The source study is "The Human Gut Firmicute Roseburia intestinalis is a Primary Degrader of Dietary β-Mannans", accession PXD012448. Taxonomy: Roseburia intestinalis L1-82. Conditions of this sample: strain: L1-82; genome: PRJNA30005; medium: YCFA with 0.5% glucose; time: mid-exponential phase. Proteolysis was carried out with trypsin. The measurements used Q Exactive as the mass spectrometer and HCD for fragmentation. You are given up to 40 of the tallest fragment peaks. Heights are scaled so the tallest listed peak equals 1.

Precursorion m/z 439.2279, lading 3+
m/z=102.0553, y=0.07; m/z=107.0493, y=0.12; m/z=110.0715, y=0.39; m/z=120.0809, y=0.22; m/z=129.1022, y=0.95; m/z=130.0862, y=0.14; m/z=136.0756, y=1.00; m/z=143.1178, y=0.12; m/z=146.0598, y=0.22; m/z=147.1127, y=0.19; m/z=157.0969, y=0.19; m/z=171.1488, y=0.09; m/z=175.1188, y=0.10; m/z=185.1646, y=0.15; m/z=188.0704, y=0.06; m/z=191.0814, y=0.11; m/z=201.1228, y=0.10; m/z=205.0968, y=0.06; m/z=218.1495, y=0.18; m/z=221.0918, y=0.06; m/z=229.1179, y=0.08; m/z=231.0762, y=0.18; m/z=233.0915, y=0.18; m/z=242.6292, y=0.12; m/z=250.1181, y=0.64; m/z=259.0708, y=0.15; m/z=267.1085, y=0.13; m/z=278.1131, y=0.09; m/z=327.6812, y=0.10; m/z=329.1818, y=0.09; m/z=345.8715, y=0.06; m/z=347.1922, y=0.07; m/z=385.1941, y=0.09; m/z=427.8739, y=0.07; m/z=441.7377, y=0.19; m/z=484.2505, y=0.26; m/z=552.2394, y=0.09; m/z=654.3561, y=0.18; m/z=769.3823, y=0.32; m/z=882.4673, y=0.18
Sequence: NYGVLDGIHEAK (confident)
Elemental formula: C58H90N16O19; Precursor mass error: +3.8 ppm; Intensity explained: 75%; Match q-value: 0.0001; From protein: Aminotransferase/MSMEI_6121 (RIL182_03212, C7G766); Position in protein: 71-82; Organism: Roseburia intestinalis; Residues the ladder does not order: N1-Y2, G3-V4, G7-I8
Explained peaks:
m/z=102.0553, y=0.07, ann=immonium E; m/z=107.0493, y=0.12, ann=?; m/z=110.0715, y=0.39, ann=immonium H; m/z=120.0809, y=0.22, ann=?; m/z=129.1022, y=0.95, ann=y_1-H2O; m/z=130.0862, y=0.14, ann=y_1-NH3; m/z=136.0756, y=1.00, ann=immonium Y; m/z=143.1178, y=0.12, ann=?; m/z=146.0598, y=0.22, ann=?; m/z=147.1127, y=0.19, ann=y_1; m/z=157.0969, y=0.19, ann=GV internal; m/z=171.1488, y=0.09, ann=?; m/z=175.1188, y=0.10, ann=?; m/z=185.1646, y=0.15, ann=?; m/z=188.0704, y=0.06, ann=?; m/z=191.0814, y=0.11, ann=?; m/z=201.1228, y=0.10, ann=y_2-NH3; m/z=205.0968, y=0.06, ann=?; m/z=218.1495, y=0.18, ann=y_2; m/z=221.0918, y=0.06, ann=YG internal; m/z=229.1179, y=0.08, ann=LD internal; m/z=231.0762, y=0.18, ann=?; m/z=233.0915, y=0.18, ann=?; m/z=242.6292, y=0.12, ann=y_4++; m/z=250.1181, y=0.64, ann=a_2; m/z=259.0708, y=0.15, ann=?; m/z=267.1085, y=0.13, ann=HE internal; m/z=278.1131, y=0.09, ann=b_2; m/z=327.6812, y=0.10, ann=y_6++; m/z=329.1818, y=0.09, ann=y_3-H2O; m/z=345.8715, y=0.06, ann=?; m/z=347.1922, y=0.07, ann=y_3; m/z=385.1941, y=0.09, ann=y_7++; m/z=427.8739, y=0.07, ann=?; m/z=441.7377, y=0.19, ann=y_8++; m/z=484.2505, y=0.26, ann=y_4; m/z=552.2394, y=0.09, ann=?; m/z=654.3561, y=0.18, ann=y_6; m/z=769.3823, y=0.32, ann=y_7; m/z=882.4673, y=0.18, ann=y_8